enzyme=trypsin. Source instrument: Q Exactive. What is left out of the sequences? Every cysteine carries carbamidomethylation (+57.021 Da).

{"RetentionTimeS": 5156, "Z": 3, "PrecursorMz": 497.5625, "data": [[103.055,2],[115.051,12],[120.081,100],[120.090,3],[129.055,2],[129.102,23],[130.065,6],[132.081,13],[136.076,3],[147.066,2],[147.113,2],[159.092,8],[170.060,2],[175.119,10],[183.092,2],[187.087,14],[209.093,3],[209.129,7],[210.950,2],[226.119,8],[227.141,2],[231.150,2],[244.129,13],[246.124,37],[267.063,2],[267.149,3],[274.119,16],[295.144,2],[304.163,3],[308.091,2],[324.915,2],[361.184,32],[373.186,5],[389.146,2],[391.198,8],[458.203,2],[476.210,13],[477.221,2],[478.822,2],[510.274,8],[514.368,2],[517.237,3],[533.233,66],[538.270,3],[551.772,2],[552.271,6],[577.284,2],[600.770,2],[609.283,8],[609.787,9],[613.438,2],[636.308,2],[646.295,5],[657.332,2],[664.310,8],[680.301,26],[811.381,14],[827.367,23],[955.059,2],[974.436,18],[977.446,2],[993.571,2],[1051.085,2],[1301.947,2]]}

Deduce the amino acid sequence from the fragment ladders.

Precursor m/z = 497.5625, charge = 3+, neutral mass = 1489.666 Da.

With water plus a proton (19.018) as the starting point, the y ladder from the C-terminus reads:
y1 175.119: +156.101 = R
y2 304.163: +129.044 = E
y3 361.184: +57.021 = G
y4 476.210: +115.026 = perhaps D
y5 533.233: +57.023 = G
y6 680.301: +147.068 = F
y7 827.367: +147.066 = F
y8 974.436: +147.069 = F
From: last y ion; to: whole peptide (MH+); difference: 516.24 = unidentified residues

b-ion ladder, read starting at the N-terminus, from a single proton (1.007):
b2 274.119: +273.112 = a gap consistent with C(+57.02) + L/I, or S + W
b3 389.146: +115.027 = D
b4 517.237: +128.091 = K
b5 664.310: +147.073 = F
b6 811.381: +147.071 = F

That gives [gap 273.112]DKFFFG[gap 115.026]GER; these steps do not settle the rest.

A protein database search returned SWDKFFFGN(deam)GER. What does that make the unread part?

273.112 = SW (calculated 273.111)
115.026 = N(deam) (calculated 115.027)
Total: 1489.663 Da calculated, 1489.666 Da from the precursor.

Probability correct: 0.99
Peak assignments: [(120.08, "imm. F"), (159.09, "imm. W"), (175.12, "y1"), (244.13, "DK internal"), (246.12, "a2"), (267.15, "FF-CO internal"), (274.12, "b2"), (295.14, "FF internal"), (304.16, "y2"), (361.18, "y3"), (389.15, "b3"), (391.20, "DKF internal"), (458.20, "y4-H2O"), (476.21, "y4"), (517.24, "b4"), (533.23, "y5"), (538.27, "DKFF internal"), (551.77, "y9²⁺"), (600.77, "y10-NH3²⁺"), (609.28, "y10²⁺"), (609.79, "y10²⁺ iso1"), (646.30, "b5-H2O"), (664.31, "b5"), (680.30, "y6"), (811.38, "b6"), (827.37, "y7"), (974.44, "y8")]